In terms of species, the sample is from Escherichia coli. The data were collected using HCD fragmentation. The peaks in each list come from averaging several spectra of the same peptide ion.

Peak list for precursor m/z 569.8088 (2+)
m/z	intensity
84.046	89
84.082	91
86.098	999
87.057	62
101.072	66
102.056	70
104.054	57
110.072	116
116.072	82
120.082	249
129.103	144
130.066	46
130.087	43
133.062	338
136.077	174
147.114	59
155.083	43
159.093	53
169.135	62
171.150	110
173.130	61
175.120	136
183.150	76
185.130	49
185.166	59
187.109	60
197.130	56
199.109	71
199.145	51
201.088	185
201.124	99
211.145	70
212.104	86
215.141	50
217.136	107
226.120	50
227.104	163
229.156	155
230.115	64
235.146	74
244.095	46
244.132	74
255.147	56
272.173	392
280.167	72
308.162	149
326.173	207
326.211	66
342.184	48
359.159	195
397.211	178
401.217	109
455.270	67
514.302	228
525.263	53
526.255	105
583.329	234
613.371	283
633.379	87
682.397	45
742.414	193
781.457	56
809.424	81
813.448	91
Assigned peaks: 84.046 a1; 86.098 imm(L/I); 102.056 imm(E); 175.120 y1; 185.130 LA internal; 197.130 TL-H2O internal; 199.109 EP-CO internal; 201.088 AE internal; 215.141 TL internal; 227.104 EP internal; 255.147 y2-NH3; 272.173 y2; 308.162 b3-H2O; 326.173 b3; 397.211 b4; 401.217 y3; 514.302 y4; 526.255 b5; 613.371 y5; 742.414 y6; 813.448 y7
ID: Q[Gln->pyro-Glu]TLAEVIEPR, firm
PTMs: cyclisation to pyroglutamate on Q1
Theoretical neutral mass: 1137.6030 Da
Explained intensity: 50%
Backbone bonds with an ion: 7 of 9
From protein: Cell division protein FtsA (ftsA, P0ABH0)
Protein positions: 291-300
Taxon: Escherichia coli